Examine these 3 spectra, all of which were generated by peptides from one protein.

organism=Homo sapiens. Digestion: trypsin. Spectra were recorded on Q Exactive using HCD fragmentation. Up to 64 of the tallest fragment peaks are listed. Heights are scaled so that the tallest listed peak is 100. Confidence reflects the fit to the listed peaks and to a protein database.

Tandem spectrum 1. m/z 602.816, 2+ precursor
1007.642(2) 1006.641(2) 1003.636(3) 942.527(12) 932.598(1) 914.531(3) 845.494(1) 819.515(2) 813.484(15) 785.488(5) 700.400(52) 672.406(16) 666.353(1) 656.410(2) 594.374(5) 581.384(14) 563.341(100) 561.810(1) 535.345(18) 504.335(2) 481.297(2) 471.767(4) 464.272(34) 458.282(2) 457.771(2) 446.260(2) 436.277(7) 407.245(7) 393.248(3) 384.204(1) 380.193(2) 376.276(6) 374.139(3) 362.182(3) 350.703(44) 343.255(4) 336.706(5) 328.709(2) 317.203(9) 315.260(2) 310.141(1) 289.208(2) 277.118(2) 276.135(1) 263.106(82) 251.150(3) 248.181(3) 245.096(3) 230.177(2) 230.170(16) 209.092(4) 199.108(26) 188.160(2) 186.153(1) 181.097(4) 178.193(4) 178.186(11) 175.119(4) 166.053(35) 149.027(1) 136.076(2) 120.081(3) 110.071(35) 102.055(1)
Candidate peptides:
- [TMT6plex]-SFVHLEPM[Oxidation] [0.98]
Fragment matches:
mz,ion
102.055,imm. E
110.071,imm. H
120.081,imm. F
166.053,y1
199.108,y2-CH4SO
230.170,intact tag
245.096,y2-H2O
251.150,HL internal
263.106,y2
289.208,a1
317.203,b1
350.703,b4++
362.182,y6-H2O++
374.139,y3-H2O
380.193,HLE internal
384.204,FVH internal
407.245,b5++
436.277,a2
446.260,b2-H2O
464.272,b2
471.767,b6++
535.345,a3
563.341,b3
672.406,a4
700.400,b4
785.488,a5
813.484,b5
914.531,a6
942.527,b6

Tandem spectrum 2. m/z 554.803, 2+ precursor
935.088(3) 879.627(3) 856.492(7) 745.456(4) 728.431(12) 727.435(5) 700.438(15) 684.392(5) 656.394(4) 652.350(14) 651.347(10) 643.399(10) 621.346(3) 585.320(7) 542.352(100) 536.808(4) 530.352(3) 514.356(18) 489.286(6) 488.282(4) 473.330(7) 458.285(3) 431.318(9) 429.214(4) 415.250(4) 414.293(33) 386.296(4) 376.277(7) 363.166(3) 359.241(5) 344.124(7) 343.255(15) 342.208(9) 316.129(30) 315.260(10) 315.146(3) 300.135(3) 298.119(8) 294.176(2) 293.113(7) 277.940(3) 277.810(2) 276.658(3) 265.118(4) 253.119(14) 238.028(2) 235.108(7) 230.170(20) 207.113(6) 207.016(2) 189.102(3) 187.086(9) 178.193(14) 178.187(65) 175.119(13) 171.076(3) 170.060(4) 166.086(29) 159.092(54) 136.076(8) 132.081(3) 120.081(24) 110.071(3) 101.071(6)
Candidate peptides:
- [TMT6plex]-IAQWQSF [0.98]
Fragment matches:
mz,ion
101.071,imm. Q
120.081,imm. F
159.092,imm. W
166.086,y1
230.170,intact tag
235.108,y2-H2O
253.119,y2
315.146,QW internal
315.260,a1
343.255,b1
363.166,y3-H2O
386.296,a2
414.293,b2
514.356,a3
542.352,b3
700.438,a4
728.431,b4
856.492,b5

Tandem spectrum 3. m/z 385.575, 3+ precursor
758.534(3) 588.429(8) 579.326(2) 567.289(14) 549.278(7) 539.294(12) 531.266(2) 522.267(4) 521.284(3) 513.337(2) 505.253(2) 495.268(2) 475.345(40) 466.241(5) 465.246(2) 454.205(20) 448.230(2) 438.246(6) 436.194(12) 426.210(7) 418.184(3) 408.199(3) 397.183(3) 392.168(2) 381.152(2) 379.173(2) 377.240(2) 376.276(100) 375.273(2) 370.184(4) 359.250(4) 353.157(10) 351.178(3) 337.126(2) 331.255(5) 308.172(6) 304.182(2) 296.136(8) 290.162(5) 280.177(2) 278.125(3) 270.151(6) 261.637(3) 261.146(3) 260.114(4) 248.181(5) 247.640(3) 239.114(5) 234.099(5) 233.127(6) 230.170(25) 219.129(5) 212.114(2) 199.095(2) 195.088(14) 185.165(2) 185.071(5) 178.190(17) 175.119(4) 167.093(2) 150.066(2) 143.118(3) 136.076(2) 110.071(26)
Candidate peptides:
- TGTHGLLVK[TMT6plex] [0.85]
- TGHTGLLVK[TMT6plex] [0.15]
Fragment matches, assuming the first:
mz,ion
110.071,imm. H
167.093,HG-CO internal
195.088,HG internal
199.095,b4++
230.170,intact tag
239.114,TH internal
278.125,GTH-H2O internal
296.136,GTH internal
308.172,HGL internal
353.157,GTHG internal
359.250,y1-NH3
376.276,y1
379.173,b4-H2O
397.183,b4
426.210,a5
436.194,b5-H2O
454.205,b5
475.345,y2
539.294,a6
549.278,b6-H2O
567.289,b6
588.429,y3
758.534,y5

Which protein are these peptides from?
Alpha-2-macroglobulin (A2M, P01023).

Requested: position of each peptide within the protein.
IAQWQSF (175-181), SFVHLEPM (457-464), TGTHGLLVK (508-516).

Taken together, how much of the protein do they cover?
The peptides cover 24 of the 1474 residues, i.e. 2%.